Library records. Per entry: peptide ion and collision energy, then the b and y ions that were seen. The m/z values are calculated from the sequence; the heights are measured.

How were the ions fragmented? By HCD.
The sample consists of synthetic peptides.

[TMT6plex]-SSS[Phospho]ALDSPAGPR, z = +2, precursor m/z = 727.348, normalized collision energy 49
  175.119 | 47 = y1
  272.172 | 20 = y2
  317.202 | 42 = b1
  329.193 | 15 = y3
  400.230 | 8 = y4
  404.234 | 18 = b2
  497.283 | 25 = y5
  584.315 | 100 = y6
  699.342 | 6 = y7
  812.426 | 5 = y8

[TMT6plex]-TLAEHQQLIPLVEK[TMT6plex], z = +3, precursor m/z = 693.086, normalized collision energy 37
  331.218 | 2 = b1
  376.276 | 16 = y1
  391.224 | 20 = b5^2
  407.765 | 4 = y5^2
  444.302 | 3 = b2
  455.253 | 62 = b6^2
  505.318 | 21 = y2
  515.339 | 6 = b3
  519.282 | 100 = b7^2
  575.825 | 27 = b8^2
  604.387 | 20 = y3
  632.367 | 2 = b9^2
  644.382 | 28 = b4
  717.471 | 8 = y4
  781.441 | 17 = b5
  814.524 | 75 = y5
  909.499 | 5 = b6
  927.608 | 6 = y6
  1037.558 | 3 = b7
  1040.692 | 2 = y7
  1150.642 | 2 = b8
  1263.726 | 1 = b9

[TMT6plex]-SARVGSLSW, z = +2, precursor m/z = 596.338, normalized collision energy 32
  205.097 | 66 = y1
  292.129 | 87 = y2
  317.202 | 11 = b1
  322.208 | 5 = b4^2
  350.719 | 6 = b5^2
  388.239 | 6 = b2
  394.235 | 23 = b6^2
  450.777 | 31 = b7^2
  494.293 | 100 = b8^2
  544.340 | 7 = b3
  648.335 | 3 = y6
  700.430 | 3 = b5
  787.462 | 11 = b6
  804.436 | 5 = y7
  875.473 | 17 = y8
  900.546 | 21 = b7
  987.578 | 21 = b8

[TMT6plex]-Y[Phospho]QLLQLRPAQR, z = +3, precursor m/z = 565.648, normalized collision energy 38
  175.119 | 76 = y1
  236.137 | 10 = y4^2
  303.178 | 6 = y2
  314.188 | 9 = y5^2
  370.730 | 18 = y6^2
  374.215 | 5 = y3
  434.759 | 31 = y7^2
  471.267 | 100 = y4
  473.200 | 13 = b1
  491.301 | 24 = y8^2
  547.843 | 11 = y9^2
  601.258 | 70 = b2
  611.873 | 15 = y10^2
  612.839 | 26 = b7^2
  627.369 | 4 = y5
  696.884 | 12 = b9^2
  714.343 | 82 = b3
  740.453 | 4 = y6
  760.913 | 32 = b10^2
  827.427 | 34 = b4
  868.511 | 3 = y7
  955.485 | 12 = b5
  981.595 | 1 = y8
  1068.569 | 4 = b6